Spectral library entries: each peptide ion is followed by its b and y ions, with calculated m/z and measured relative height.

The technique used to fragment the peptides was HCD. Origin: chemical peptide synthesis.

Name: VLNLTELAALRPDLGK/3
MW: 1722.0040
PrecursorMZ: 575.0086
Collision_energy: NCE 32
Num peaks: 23
147.113 12 y1
204.134 16 y2
213.160 54 b2
317.218 31 y3
327.203 34 b3
435.264 3 y8 2+
440.287 3 b4
470.782 12 y9 2+
527.324 20 y10 2+
529.298 23 y5
591.846 31 y11 2+
642.370 89 y12 2+
685.399 19 y6
698.912 39 y13 2+
703.904 6 b13 2+
755.933 100 y14 2+
798.483 21 y7
812.475 24 y15 2+
869.520 43 y8
940.557 59 y9
1053.641 31 y10
1182.684 19 y11
1283.732 21 y12

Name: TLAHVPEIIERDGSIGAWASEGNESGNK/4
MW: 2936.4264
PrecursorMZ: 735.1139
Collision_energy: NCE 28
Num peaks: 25
131.081 1 y2 2+
147.113 9 y1
215.139 6 b2
261.156 4 y2
318.177 7 y3
405.209 16 y4
423.235 29 b4
461.199 3 y9 2+
522.303 64 b5
534.252 5 y5
563.637 3 b16 3+
589.757 3 y11 2+
648.295 9 y6
705.316 59 y7
748.399 6 b7
759.899 18 b14 2+
834.359 20 y8
844.952 39 b16 2+
861.483 6 b8
880.471 100 b17 2+
921.391 60 y9
973.510 16 b18 2+
992.428 22 y10
1009.029 5 b19 2+
1310.635 4 b25 2+

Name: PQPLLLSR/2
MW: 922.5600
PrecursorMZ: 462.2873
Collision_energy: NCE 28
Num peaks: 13
175.119 1 y1
226.119 52 b2
262.151 1 y2
301.205 1 y5 2+
323.171 1 b3
349.732 8 y6 2+
375.235 3 y3
413.761 1 y7 2+
436.255 1 b4
488.319 3 y4
601.403 2 y5
698.456 100 y6
826.515 2 y7

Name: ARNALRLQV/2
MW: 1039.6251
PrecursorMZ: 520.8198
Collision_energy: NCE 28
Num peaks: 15
118.086 8 y1
228.146 22 b2
246.145 15 y2
341.709 37 b6 2+
359.229 10 y3
398.251 37 b7 2+
413.226 6 b4
462.280 55 b8 2+
485.301 6 y8 2+
515.330 11 y4
526.310 23 b5
628.414 25 y5
682.411 5 b6
699.451 32 y6
813.494 100 y7

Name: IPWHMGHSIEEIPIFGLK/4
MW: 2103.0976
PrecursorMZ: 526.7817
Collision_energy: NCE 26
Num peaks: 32
147.113 2 y1
211.144 4 b2
232.647 1 y4 2+
260.197 1 y2
317.218 4 y3
337.715 49 y6 2+
394.257 1 y7 2+
396.859 1 b10 3+
397.223 1 b3
430.205 1 b7 2+
439.873 5 b11 3+
464.287 21 y4
473.721 4 b8 2+
477.568 1 b12 3+
509.919 1 b13 3+
530.263 3 b9 2+
534.282 1 b4
577.371 9 y5
594.785 15 b10 2+
631.994 1 y16 3+
659.306 100 b11 2+
664.345 3 y17 3+
674.424 59 y6
715.848 15 b12 2+
764.374 1 b13 2+
787.508 1 y7
854.448 1 y15 2+
859.403 1 b7
946.435 1 b8
1045.593 1 y9
1059.519 1 b9
1317.604 1 b11

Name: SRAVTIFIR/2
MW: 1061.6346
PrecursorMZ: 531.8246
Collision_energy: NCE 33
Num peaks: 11
175.119 100 y1
244.140 13 b2
435.271 12 y3
515.294 12 b5
548.355 13 y4
628.378 42 b6
649.403 51 y5
748.472 31 y6
775.446 65 b7
819.509 84 y7
888.530 31 b8

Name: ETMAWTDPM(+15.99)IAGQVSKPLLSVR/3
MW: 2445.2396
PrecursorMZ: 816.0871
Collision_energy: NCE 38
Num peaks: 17
175.119 41 y1
231.098 29 b2
274.187 5 y2
361.219 21 y3
362.138 19 b3
433.175 10 b4
474.303 9 y4
627.880 15 y12 2+
684.440 100 y6
806.466 25 y15 2+
812.535 17 y7
899.567 67 y8
998.636 46 y9
1126.694 19 y10
1183.716 85 y11
1254.753 91 y12
1367.837 27 y13

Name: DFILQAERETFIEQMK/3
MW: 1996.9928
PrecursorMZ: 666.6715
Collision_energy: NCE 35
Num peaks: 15
147.113 92 y1
263.103 100 b2
278.153 28 y2
376.187 32 b3
406.212 13 y3
535.254 22 y4
591.303 8 y9 2+
648.339 13 y5
655.824 10 y10 2+
688.366 4 b6
691.343 33 y11 2+
755.372 52 y12 2+
795.407 12 y6
811.914 76 y13 2+
868.456 38 y14 2+